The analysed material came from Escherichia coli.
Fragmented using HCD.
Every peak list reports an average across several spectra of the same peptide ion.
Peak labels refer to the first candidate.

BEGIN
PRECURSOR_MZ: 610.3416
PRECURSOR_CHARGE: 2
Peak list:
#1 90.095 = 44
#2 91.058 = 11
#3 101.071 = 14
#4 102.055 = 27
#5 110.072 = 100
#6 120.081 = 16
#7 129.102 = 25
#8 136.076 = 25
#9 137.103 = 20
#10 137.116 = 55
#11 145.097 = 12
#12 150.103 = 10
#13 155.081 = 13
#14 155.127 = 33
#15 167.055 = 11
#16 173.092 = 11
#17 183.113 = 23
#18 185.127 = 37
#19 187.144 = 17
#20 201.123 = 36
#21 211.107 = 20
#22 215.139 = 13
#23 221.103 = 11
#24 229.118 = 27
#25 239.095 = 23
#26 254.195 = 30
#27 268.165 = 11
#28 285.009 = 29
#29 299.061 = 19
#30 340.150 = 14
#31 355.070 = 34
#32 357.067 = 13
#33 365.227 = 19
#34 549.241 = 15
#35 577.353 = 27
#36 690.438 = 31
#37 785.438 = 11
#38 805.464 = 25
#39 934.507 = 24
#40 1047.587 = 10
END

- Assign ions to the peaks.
    185.127 y1 +R(+10.01)
  577.353 y5
  690.438 y6 +L
  805.464 y7 +D
  934.507 y8 +E
  1047.587 y9 +L
  173.092 b2 +AT
  155.081 b2-H2O
  268.165 b3-H2O
  145.097 a2
  101.071 immonium Q
  102.055 immonium E

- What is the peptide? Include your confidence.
  ATLEDLGQAK(+8.01)R(+10.01), probability 0.99

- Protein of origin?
  Chaperonin GroEL (groEL, P0A6F5), residues 312 to 322.

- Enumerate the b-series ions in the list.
  b2.